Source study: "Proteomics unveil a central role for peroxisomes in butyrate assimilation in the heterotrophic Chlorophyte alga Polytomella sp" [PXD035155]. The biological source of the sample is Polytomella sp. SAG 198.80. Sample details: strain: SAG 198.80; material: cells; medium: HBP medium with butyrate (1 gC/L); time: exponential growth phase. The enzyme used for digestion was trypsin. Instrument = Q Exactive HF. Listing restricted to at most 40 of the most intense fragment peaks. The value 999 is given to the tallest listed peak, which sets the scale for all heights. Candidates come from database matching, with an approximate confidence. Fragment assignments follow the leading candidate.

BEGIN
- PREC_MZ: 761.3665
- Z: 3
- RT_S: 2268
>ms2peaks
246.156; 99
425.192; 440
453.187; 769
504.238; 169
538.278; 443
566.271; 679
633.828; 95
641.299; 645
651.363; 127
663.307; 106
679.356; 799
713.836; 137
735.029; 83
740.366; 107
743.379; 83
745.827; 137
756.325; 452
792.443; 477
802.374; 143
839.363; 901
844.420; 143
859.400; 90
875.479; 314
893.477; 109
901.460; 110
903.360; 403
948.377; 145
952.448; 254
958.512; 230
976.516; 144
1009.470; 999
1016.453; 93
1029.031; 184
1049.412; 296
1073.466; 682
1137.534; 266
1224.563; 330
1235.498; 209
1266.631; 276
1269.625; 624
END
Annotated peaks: 246.156 is y2 +AR | 504.238 is y4 +EE | 641.299 is y5 +H | 756.325 is y6 +D | 903.360 is y7 +M(ox) | 1016.453 is y8 +I | 1073.466 is y9 +G | 745.827 is y13²⁺ | 802.374 is y14²⁺ +L | 453.187 is b4 | 566.271 is b5 +I | 679.356 is b6 +I | 792.443 is b7 +L | 893.477 is b8 +T | 1266.631 is b12 | 633.828 is b12²⁺ | 839.363 is y7-CH4SO | 952.448 is y8-CH4SO | 1009.470 is y9-CH4SO | 1137.534 is y10-CH4SO | 1224.563 is y11-CH4SO | 875.479 is b8-H2O | 976.516 is b9-H2O | 425.192 is a4 | 538.278 is a5 | 651.363 is a6
Plausible peptides:
1. (pyro)-QFGHIILTTSQGIM(ox)DHEEAR (99%)
Molecular formula: C98H152N28O33S | Cleavages seen: 12 of 19 | Protein: 30S ribosomal protein S8, chloroplastic (PPAR00522_LOCUS7268, A0A7S0YBE7) | Protein positions: 98-117 | Observed mass: 2281.078 Da